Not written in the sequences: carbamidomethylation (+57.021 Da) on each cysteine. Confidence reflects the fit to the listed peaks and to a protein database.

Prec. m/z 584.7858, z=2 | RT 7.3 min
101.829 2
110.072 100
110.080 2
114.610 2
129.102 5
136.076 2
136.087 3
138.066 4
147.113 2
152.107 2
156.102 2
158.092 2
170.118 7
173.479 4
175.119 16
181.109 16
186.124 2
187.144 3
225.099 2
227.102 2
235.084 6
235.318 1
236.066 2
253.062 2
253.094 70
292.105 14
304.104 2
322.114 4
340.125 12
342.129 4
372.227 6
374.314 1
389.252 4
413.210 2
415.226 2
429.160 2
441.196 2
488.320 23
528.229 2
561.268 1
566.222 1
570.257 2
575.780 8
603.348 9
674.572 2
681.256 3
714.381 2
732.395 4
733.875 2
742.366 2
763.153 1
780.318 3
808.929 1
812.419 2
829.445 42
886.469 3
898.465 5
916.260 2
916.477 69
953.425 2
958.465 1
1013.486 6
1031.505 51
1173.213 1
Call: HDSPEDVK(hib)R [0.90]
Mods: hydroxyisobutyrylation on K8
Calculated monoisotopic mass: 1167.5520 Da
Precursor mass error: +4.3 ppm
Intensity explained: 82%
Backbone bonds with an ion: 8 of 8
From protein: Stress-induced-phosphoprotein 1 (Stip1, Q60864)
Protein positions: 479-487
Precursor neutral mass: 1167.557 Da
Order not shown by the fragments: none
Matched peaks: imm. H = 110.072, y_1-NH3 = 158.092, y_1 = 175.119, a_2 = 225.099, internal-PE = 227.102, b_2-H2O = 235.084, b_2 = 253.094, b_3-H2O = 322.114, b_3 = 340.125, internal-PED = 342.129, y_2-NH3 = 372.227, y_2 = 389.252, y_6²⁺ = 415.226, internal-DSPE = 429.160, internal-PEDV = 441.196, y_3 = 488.320, b_5 = 566.222, p-H2O²⁺ = 575.780, y_4 = 603.348, b_6 = 681.256, y_5-H2O = 714.381, y_5 = 732.395, b_7 = 780.318, y_6-NH3 = 812.419, y_6 = 829.445, y_7-H2O = 898.465, y_7 = 916.477, y_8-H2O = 1013.486, y_8 = 1031.505

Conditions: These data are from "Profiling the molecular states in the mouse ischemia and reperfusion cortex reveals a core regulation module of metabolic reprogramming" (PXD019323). Sample species: Mus musculus. Proteolysis was carried out with trypsin. Fragment spectra were generated by HCD and measured on Q Exactive Plus.